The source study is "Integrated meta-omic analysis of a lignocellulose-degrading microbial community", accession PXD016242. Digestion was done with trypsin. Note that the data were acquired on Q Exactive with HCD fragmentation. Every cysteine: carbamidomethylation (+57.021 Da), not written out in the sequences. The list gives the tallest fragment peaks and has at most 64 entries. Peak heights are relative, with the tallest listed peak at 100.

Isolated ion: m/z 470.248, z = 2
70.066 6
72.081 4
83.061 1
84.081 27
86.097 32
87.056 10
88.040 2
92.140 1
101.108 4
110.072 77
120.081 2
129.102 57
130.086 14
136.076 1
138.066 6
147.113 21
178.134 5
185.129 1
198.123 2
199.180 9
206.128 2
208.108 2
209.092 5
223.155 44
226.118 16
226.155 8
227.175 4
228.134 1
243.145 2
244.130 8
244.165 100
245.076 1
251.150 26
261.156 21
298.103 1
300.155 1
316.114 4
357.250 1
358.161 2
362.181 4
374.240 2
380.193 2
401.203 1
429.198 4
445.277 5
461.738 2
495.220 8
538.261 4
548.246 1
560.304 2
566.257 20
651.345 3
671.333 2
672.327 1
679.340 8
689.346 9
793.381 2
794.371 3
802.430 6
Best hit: EHIDAINK
P(correct): 65%
Other possibilities: HEIDAINK - 30%
These differ by one swap of neighbours.
Precursor neutral mass: 938.481 Da
Assigned peaks (best match):
70.066 6 ?
72.081 4 ?
83.061 1 ?
84.081 27 imm. K-NH3
86.097 32 imm. L/I
87.056 10 imm. N
88.040 2 imm. D
92.140 1 ?
101.108 4 imm. K
110.072 77 imm. H
120.081 2 ?
129.102 57 y1-H2O
130.086 14 y1-NH3
136.076 1 ?
138.066 6 ?
147.113 21 y1
178.134 5 ?
185.129 1 ?
198.123 2 ?
199.180 9 ?
206.128 2 ?
208.108 2 ?
209.092 5 ?
223.155 44 ?
226.118 16 ?
226.155 8 ?
227.175 4 ?
228.134 1 ?
243.145 2 y2-H2O
244.130 8 y2-NH3
244.165 100 ?
245.076 1 ?
251.150 26 ?
261.156 21 y2
298.103 1 ?
300.155 1 internal IDA
316.114 4 ?
357.250 1 ?
358.161 2 ?
362.181 4 b3-H2O
374.240 2 y3
380.193 2 b3
401.203 1 ?
429.198 4 ?
445.277 5 y4
461.738 2 precursor-NH3 2+
495.220 8 b4
538.261 4 a5
548.246 1 b5-H2O
560.304 2 y5
566.257 20 b5
651.345 3 a6
671.333 2 ?
672.327 1 ?
679.340 8 b6
689.346 9 ?
793.381 2 b7
794.371 3 ?
802.430 6 ?